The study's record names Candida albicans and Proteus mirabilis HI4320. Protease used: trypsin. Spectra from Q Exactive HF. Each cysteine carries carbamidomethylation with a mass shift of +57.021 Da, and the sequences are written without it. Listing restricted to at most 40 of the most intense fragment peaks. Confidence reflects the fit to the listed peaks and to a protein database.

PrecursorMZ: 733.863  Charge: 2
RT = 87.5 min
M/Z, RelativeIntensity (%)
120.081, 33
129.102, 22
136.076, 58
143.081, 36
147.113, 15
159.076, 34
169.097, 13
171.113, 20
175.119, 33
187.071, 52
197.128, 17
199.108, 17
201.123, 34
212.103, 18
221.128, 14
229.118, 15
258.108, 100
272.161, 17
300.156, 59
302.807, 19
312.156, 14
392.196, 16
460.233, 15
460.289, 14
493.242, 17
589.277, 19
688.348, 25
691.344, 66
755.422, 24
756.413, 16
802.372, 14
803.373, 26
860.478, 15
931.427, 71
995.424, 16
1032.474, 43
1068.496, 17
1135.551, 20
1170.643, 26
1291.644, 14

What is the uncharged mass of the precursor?
Taking the proton mass 1.00728 off the m/z and then multiplying by 2 gives 1465.711 Da.

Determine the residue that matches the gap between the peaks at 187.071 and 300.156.
The gap is 113.085, which matches leucine or isoleucine (L/I), residue mass 113.084.

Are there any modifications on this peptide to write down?
Negative.

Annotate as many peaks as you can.
ion	m/z
imm(F)	120.081
y1-H2O	129.102
y1	147.113
a2	159.076
b2	187.071
a3	272.161
b3	300.156
y3	392.196
y4	493.242
y6	691.344
y7-H2O	802.372
y9	1068.496

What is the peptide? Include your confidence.
DAIVTFEPTTNMK
Assignment confidence: secure, 99%